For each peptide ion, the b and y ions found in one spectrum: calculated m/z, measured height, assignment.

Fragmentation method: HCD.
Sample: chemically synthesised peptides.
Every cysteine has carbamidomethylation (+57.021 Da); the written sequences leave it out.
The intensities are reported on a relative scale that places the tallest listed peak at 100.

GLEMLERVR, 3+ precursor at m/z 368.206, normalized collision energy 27
171.113 9 b2
175.119 10 y1
215.648 4 y3 2+
274.187 3 y2
280.169 2 y4 2+
336.711 5 y5 2+
402.231 32 y6 2+
466.753 100 y7 2+
523.295 2 y8 2+
559.331 2 y4
672.415 2 y5

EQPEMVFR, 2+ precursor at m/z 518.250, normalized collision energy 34
175.119 10 y1
258.108 9 b2
322.187 8 y2
389.699 29 y6 2+
421.256 8 y3
552.296 30 y4
681.339 21 y5
778.392 100 y6

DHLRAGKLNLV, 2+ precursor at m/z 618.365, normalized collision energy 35
118.086 17 y1
231.170 34 y2
253.093 100 b2
366.177 19 b3
389.720 24 b7 2+
446.262 38 b8 2+
503.283 62 b9 2+
522.278 18 b4
559.825 57 b10 2+
560.851 38 y10 2+
593.315 10 b5
650.337 18 b6
778.432 46 b7
870.552 10 y8
891.516 27 b8
983.636 14 y9
1005.559 12 b9

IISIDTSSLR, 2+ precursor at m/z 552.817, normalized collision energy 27
175.119 1 y1
227.175 26 b2
288.203 1 y2
314.207 6 b3
375.235 1 y3
396.217 1 y7 2+
427.292 1 b4
439.733 1 y8 2+
462.267 2 y4
496.275 5 y9 2+
542.318 1 b5
563.315 8 y5
678.342 21 y6
791.426 9 y7
878.458 100 y8
991.542 6 y9

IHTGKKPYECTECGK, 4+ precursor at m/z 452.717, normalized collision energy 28
147.113 10 y1
182.586 3 y3 2+
204.134 25 y2
247.107 2 y4 2+
251.150 68 b2
269.161 2 b5 2+
297.631 6 y5 2+
309.180 1 b8 3+
333.208 5 b6 2+
352.194 16 b9 3+
352.198 16 b3
364.165 100 y3
377.647 6 y6 2+
381.735 1 b7 2+
405.538 12 b10 3+
409.219 10 b4
439.220 5 b11 3+
463.266 4 b8 2+
482.234 4 b12 3+
486.223 1 y12 3+
493.208 73 y4
519.906 11 y13 3+
527.788 18 b9 2+
537.314 3 b5
554.585 2 b14 3+
565.592 33 y14 3+
572.226 3 y9 2+
594.255 45 y5
607.803 10 b10 2+
658.327 11 b11 2+
665.409 2 b6
722.848 3 b12 2+
728.832 2 y12 2+
754.286 11 y6
779.355 2 y13 2+
883.328 1 y7
1143.445 1 y9

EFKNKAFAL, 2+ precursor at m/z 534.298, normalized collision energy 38
132.102 100 y1
203.139 93 y2
277.118 5 b2
350.207 9 y3
396.242 10 y7 2+
405.213 5 b3
468.751 8 b8 2+
469.777 4 y8 2+
519.256 12 b4
549.340 19 y5
647.351 7 b5
663.382 36 y6
718.388 14 b6
791.477 34 y7
936.494 3 b8

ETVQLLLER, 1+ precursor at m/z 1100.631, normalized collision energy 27
175.119 100 y1
417.246 12 y3
458.225 22 b4
530.330 7 y4
571.309 47 b5
643.414 10 y5
684.393 41 b6
797.477 21 b7
926.519 7 b8
971.588 46 y8

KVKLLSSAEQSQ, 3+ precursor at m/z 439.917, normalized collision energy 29
147.076 100 y1
228.171 7 b2
234.108 47 y2
235.178 1 b4 2+
291.721 3 b5 2+
335.237 1 b6 2+
356.266 4 b3
362.167 1 y3
378.753 1 b7 2+
414.271 11 b8 2+
469.350 6 b4
478.792 32 b9 2+
542.822 21 b10 2+
562.247 1 y5
582.434 9 b5
586.338 9 b11 2+
669.466 5 b6
756.498 3 b7
827.535 8 b8
956.578 11 b9
1084.636 1 b10

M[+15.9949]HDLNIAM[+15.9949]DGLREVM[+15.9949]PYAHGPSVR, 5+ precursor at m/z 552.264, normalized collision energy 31
175.119 10 y1
258.150 2 y5 2+
274.187 2 y2
285.102 11 b2
314.131 12 b5 2+
326.680 30 y6 2+
362.198 8 y7 2+
370.673 12 b6 2+
400.129 14 b3
406.192 4 b7 2+
458.272 17 y4
492.257 26 y9 2+
510.234 3 b13 3+
513.213 17 b4
515.294 46 y5
543.284 8 y14 3+
562.291 35 y15 3+
565.774 4 y10 2+
600.633 37 y16 3+
627.255 100 b5
649.645 76 y17 3+
673.324 47 y18 3+
723.390 20 y7
740.340 38 b6
811.377 6 b7
886.453 4 y8
900.446 6 y16 2+
983.506 9 y9

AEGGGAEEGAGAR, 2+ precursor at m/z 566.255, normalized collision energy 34
175.119 32 y1
201.087 35 b2
303.178 7 y3
372.151 4 b5
431.236 36 y5
560.279 44 y6
689.321 46 y7
760.358 18 y8
817.380 30 y9
874.401 18 y10
931.423 100 y11
957.391 4 b12